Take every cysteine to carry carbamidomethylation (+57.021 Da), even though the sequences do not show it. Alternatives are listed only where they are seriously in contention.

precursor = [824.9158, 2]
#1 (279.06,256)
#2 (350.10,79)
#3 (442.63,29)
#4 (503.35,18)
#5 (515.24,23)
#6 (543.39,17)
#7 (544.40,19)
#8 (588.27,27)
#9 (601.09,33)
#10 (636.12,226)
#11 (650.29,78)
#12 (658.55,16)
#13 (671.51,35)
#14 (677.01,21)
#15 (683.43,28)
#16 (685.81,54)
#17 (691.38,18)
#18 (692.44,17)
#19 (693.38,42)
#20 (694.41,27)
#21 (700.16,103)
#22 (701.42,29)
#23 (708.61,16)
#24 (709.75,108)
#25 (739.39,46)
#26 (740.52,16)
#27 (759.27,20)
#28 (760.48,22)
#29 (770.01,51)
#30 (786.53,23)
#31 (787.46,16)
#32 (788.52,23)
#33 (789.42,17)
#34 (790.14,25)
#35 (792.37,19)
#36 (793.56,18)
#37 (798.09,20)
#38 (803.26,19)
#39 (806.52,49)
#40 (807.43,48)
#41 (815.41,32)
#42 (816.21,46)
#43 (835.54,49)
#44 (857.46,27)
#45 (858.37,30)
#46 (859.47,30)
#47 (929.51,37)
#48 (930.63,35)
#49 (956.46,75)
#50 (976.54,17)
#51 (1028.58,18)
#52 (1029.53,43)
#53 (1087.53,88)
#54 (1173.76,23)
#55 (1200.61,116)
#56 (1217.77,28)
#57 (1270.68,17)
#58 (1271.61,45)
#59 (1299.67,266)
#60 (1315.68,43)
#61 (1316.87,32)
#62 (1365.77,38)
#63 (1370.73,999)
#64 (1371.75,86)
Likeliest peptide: KAEDAGVDAVMIVAPY (99%)
Modified residues: none | Elemental formula: C73H117N17O24S | Monoisotopic mass: 1647.8178 Da | Cleavages seen: 7 of 15 | Source protein: 4-hydroxy-tetrahydrodipicolinate synthase (dapA, A0A7W0BWW7) | Protein positions: 93-108 | Precursor neutral mass: 1647.817 Da | Cleavage: one end was not made by the enzyme | Order not fixed by the main ion series: K1-A5, G6-A9, P15-Y16
Fragment matches: 279.06 -> y2; 350.10 -> y3; 515.24 -> b5; 693.38 -> y6; 857.46 -> b9; 956.46 -> b10; 1087.53 -> b11; 1200.61 -> b12; 1299.67 -> b13; 1370.73 -> b14; 1371.75 -> b14+i

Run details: Organism of origin: Thermaerobacillus caldiproteolyticus. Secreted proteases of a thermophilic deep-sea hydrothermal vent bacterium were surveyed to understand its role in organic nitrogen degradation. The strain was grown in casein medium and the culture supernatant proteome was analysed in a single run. Sample conditions: strain: 1A02591; material: culture supernatant (secretome); medium: casein medium (0.3% casein, 0.2% yeast extract, artificial seawater, pH 7.5); time: 12 h growth at 55°C; extract: TCA/acetone precipitated proteins, trypsin digest; genome: JAEILW000000000. The peptides come from proteins digested with trypsin. These are CID spectra acquired on LTQ Orbitrap Elite. Fragment m/z values are accurate only to about 0.5.